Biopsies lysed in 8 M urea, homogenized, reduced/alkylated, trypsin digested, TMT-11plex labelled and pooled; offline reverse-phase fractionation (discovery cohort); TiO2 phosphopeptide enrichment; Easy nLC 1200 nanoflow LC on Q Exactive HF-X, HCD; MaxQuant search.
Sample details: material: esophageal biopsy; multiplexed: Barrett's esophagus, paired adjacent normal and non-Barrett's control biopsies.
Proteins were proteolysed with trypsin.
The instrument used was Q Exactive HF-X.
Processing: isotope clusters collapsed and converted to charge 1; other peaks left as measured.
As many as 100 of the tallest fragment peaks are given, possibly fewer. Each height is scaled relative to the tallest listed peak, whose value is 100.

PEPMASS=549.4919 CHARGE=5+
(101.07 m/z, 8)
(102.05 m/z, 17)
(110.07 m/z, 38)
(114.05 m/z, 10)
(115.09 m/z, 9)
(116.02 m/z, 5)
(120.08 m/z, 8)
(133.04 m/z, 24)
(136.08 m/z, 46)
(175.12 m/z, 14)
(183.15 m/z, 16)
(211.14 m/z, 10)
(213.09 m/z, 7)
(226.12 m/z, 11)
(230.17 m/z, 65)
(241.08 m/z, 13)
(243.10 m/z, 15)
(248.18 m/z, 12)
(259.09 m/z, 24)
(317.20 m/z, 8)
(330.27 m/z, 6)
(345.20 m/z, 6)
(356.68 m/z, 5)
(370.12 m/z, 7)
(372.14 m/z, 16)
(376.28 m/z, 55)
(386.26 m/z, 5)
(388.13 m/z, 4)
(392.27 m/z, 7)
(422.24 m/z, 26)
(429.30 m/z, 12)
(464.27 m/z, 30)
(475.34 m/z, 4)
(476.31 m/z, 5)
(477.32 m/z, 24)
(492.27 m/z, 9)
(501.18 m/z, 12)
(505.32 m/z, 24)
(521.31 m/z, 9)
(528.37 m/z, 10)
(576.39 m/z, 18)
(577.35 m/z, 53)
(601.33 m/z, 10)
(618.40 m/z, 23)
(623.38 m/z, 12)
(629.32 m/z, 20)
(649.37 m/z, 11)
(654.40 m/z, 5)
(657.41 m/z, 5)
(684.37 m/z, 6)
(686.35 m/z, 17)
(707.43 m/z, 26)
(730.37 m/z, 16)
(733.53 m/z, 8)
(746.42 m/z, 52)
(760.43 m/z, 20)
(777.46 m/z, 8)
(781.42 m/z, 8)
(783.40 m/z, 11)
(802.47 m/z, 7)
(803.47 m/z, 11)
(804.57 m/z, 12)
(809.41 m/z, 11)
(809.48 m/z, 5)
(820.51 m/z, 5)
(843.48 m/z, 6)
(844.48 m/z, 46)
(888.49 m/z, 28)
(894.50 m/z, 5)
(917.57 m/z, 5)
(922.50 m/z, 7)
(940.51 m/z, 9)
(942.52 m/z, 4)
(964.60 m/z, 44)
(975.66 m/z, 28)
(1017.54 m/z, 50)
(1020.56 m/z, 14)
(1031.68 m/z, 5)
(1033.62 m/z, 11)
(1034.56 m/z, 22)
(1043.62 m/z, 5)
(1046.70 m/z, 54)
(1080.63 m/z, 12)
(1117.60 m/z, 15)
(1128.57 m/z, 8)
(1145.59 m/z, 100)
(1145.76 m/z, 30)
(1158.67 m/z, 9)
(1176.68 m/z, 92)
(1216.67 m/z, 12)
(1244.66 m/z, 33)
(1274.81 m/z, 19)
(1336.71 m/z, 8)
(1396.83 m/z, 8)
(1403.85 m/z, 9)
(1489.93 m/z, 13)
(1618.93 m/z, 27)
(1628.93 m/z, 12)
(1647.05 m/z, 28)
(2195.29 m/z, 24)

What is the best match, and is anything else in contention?
#1 [+229.1629]-FVFHQEQVYC[+57.0215]PDC[+57.0215]AK[+229.1629]K[+229.1629], probability 99%

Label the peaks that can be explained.
376.28,y1
733.53,y2
804.57,y3
964.60,y4
1176.68,y6
1336.71,y7
476.31,b2
623.38,b3
760.43,b4
888.49,b5
1017.54,b6
1145.59,b7
1244.66,b8
1158.67,y6-H2O
1128.57,b7-NH3
1117.60,a7
1216.67,a8
101.07,imm(Q)
102.05,imm(E)
110.07,imm(H)
120.08,imm(F)
133.04,imm(C(cam))
136.08,imm(Y)
230.17,tag ion

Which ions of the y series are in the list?
y1, y2, y3, y4, y6 and y7.

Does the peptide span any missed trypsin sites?
Total missed: 1 (after K15).